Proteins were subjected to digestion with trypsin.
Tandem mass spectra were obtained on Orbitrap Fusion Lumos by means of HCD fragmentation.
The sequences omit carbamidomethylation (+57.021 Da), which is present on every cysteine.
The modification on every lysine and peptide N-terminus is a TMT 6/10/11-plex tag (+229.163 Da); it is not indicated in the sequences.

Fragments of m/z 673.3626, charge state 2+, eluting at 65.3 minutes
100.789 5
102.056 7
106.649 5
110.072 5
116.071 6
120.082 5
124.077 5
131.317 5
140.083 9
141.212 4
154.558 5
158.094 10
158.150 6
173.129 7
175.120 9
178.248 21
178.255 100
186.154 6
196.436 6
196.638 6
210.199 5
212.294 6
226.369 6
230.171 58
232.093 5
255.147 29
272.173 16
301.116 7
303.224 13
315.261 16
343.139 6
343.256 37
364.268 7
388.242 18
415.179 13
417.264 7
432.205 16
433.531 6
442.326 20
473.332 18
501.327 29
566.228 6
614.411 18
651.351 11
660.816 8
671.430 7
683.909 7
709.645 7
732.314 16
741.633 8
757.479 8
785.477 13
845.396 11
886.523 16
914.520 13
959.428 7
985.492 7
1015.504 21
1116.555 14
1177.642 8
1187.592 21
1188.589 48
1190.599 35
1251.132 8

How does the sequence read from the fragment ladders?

Taking the precursor at m/z 673.3626 with its charge of 2+, we get a neutral mass of 1344.711 Da.

y series from the C-terminal end, starting value H2O + H+ (19.018):
y1 175.120: +156.102 = R
y2 272.173: +97.053 = P
y3 432.205: +160.032 = C(+57.02)
y 732.314: +300.109 = possibly H + Y, or N + W
y 845.396: +113.082 = L/I
y 1015.504: +170.108 = possibly A + V, or G + L/I
What remains between the final y ion and the whole peptide (MH+)? 330.21 = T with the terminal +229.16

Start at 1.007 (a proton) and follow the b series from the N-terminus:
b2 388.242: +387.235 = possibly A + S, or G + T, after taking off the terminal +229.16
b3 501.327: +113.085 = L/I
b4 614.411: +113.084 = L/I
b5 671.430: +57.019 = G
b6 785.477: +114.047 = N
b7 914.520: +129.043 = E
Subtracting water and the last b ion from MH+: 413.19 = a stretch of undetermined residues

Given the precursor mass, the b ion at 388.242 and the y ion at 1015.504 break bonds that are 57.02 apart: G

Matched peptide: TGIIGNECPR. Calculated mass: 1344.702 Da. Caveat: nothing in these steps tells L from I.

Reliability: 99%
Explained peaks: 230.17 [tag ion], 255.15 [y2-NH3], 501.33 [b3], 1015.50 [y9], 473.33 [a3], 614.41 [b4], 388.24 [b2], 432.21 [y3], 272.17 [y2], 732.31 [y6], 886.52 [a7], 415.18 [y3-NH3], 785.48 [b6], 914.52 [b7], 303.22 [a1], 845.40 [y7], 158.09 [y1-NH3], 175.12 [y1], 757.48 [a6], 671.43 [b5], 102.06 [E immonium], 301.12 [internal GNE]